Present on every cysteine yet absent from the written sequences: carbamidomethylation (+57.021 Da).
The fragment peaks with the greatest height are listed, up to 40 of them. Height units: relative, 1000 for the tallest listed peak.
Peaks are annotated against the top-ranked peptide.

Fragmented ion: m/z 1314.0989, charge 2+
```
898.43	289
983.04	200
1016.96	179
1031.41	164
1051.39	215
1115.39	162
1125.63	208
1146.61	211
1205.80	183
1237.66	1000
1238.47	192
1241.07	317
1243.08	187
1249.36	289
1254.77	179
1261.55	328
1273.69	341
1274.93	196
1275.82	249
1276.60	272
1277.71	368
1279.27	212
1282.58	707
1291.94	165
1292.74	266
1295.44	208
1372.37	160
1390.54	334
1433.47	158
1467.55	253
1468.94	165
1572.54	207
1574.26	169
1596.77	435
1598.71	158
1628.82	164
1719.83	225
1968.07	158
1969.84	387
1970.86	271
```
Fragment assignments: y7 = 898.43 | b9 = 1031.41 | y10 = 1237.66 | y10 iso1 = 1238.47 | b12 = 1390.54 | y13 = 1596.77 | b14-H2O = 1598.71 | y16 = 1969.84 | y16 iso1 = 1970.86
Peptide call: APM(+15.99)IDNPEFEDDPELYVFDNLK
Reliability: 90%
Could also be: none found
Chemical formula: C118H171N25O41S
Intensity explained: 31%
Source protein: Calreticulin (KP509_14G039100, A0A8T2TCB2)
Location: 298-319
Organism: Ceratopteris richardii
Observed mass: 2626.183 Da

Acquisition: The sample was obtained from Ceratopteris richardii. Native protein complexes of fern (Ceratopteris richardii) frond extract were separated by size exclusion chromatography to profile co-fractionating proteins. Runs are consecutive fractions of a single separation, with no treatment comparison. Experimental condition: run type: fraction series; material: frond extract; extract: native extract, size exclusion chromatography. Proteolysis was carried out with trypsin. The measurements were made on Orbitrap Fusion. Fragment masses are of low resolution, good to about 0.5 m/z.